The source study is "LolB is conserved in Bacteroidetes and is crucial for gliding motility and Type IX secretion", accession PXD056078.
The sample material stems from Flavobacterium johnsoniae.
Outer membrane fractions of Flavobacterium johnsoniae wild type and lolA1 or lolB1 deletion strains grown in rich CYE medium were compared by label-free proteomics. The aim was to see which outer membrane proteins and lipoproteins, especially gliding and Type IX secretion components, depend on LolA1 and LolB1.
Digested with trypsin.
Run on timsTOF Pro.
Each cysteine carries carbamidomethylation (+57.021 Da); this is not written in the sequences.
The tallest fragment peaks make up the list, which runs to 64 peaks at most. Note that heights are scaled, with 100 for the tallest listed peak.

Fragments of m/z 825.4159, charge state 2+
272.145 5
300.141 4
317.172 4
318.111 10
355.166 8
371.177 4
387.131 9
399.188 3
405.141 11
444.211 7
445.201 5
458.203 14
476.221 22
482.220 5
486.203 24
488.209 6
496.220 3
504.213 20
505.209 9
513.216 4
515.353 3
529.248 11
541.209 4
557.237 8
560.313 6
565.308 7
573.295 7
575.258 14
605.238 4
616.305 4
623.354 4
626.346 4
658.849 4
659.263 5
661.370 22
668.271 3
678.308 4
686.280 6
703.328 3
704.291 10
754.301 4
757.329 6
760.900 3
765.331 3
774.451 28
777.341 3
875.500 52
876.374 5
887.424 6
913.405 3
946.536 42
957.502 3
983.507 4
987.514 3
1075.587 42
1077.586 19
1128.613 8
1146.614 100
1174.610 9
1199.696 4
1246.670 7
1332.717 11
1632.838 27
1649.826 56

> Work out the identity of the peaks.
[(318.111, "b(3)"), (387.131, "b(4)-H2O"), (405.141, "b(4)"), (476.221, "a(5)"), (486.203, "b(5)-H2O"), (504.213, "b(5)"), (557.237, "b(6)-H2O"), (560.313, "y(4)"), (565.308, "y(10)-NH3++"), (575.258, "b(6)"), (623.354, "y(11)++"), (661.370, "y(5)"), (686.280, "b(7)-H2O"), (704.291, "b(7)"), (757.329, "b(8)-H2O"), (774.451, "y(6)"), (875.500, "y(7)"), (876.374, "b(9)"), (946.536, "y(8)"), (1075.587, "y(9)"), (1128.613, "y(10)-H2O"), (1146.614, "y(10)"), (1332.717, "y(12)"), (1649.826, "precursor")]

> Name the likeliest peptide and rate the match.
MGESVAEATITNWLK, probability 0.99